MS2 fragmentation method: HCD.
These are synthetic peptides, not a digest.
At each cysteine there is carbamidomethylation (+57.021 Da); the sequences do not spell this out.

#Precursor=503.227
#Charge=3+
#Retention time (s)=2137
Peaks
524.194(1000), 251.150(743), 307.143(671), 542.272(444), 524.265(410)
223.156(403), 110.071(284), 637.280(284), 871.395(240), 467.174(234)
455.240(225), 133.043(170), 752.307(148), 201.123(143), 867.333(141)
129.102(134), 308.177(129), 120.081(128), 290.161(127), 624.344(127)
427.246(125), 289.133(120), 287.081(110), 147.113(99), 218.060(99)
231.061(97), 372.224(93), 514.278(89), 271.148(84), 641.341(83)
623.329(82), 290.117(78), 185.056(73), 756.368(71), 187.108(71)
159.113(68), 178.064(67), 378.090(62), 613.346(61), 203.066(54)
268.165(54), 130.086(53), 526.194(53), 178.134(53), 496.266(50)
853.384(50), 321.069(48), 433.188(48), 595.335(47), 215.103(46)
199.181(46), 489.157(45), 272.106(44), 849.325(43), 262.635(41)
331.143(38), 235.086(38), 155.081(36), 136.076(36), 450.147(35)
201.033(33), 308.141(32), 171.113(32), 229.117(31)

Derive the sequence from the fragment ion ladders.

A neutral mass of 1506.659 Da follows from the precursor at m/z 503.227 with charge 3+.

Beginning at water plus a proton (19.018), read the y ions from the C-terminus:
y1 147.113: +128.095 = K
y2 307.143: +160.030 = C(+57.02)
y3 467.174: +160.031 = C(+57.02)
y4 524.194: +57.020 = G
y5 637.280: +113.086 = L/I
y6 752.307: +115.027 = D
y7 867.333: +115.026 = D
Whole peptide (MH+) minus the last y ion: 640.33 = a gap (residues unknown)

Series: b; read from: N-terminus; start: a proton (1.007):
b2 251.150: +250.143 = a gap that could be H + L/I
b4 455.240: +204.090 = a gap that could be F + G
b5 542.272: +87.032 = S
b6 641.341: +99.069 = V
b7 756.368: +115.027 = D
b8 871.395: +115.027 = D

Reading, N- to C-terminus: [250.143][204.090]SVDDLGCCK (unresolved stretches are given as masses). I and L are not distinguished.

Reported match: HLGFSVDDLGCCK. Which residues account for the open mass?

250.143 = HL (calculated 250.143)
204.090 = GF (calculated 204.090)
Total: 1506.660 Da calculated, 1506.659 Da from the precursor.

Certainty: confident
Fragment assignments: y1 +K at 147.113, y2 +C at 307.143, y3 +C at 467.174, y4 +G at 524.194, y5 +L at 637.280, y6 +D at 752.307, y7 +D at 867.333, b2 +HL at 251.150, b4 +GF at 455.240, b5 +S at 542.272, b6 +V at 641.341, b7 +D at 756.368, b8 +D at 871.395, y1-18 at 129.102, y1-17 at 130.086, y2-18 at 289.133, y2-17 at 290.117, y3-17 at 450.147, y7-18 at 849.325, b3-18 at 290.161, b5-18 at 524.265, b5-18^2 at 262.635, b6-18 at 623.329, b8-18 at 853.384, a2 at 223.156, a4 at 427.246, a5 at 514.278, a6 at 613.346, int SV-28 at 159.113, int LG at 171.113, int SV at 187.108, int DL-28 at 201.123, int DD-28 at 203.066, int VD at 215.103, int GC at 218.060, int DL at 229.117, int DD at 231.061, int CC at 321.069, int LGC at 331.143, int GCC at 378.090, imm(H) at 110.071, imm(F) at 120.081, imm(C(cam)) at 133.043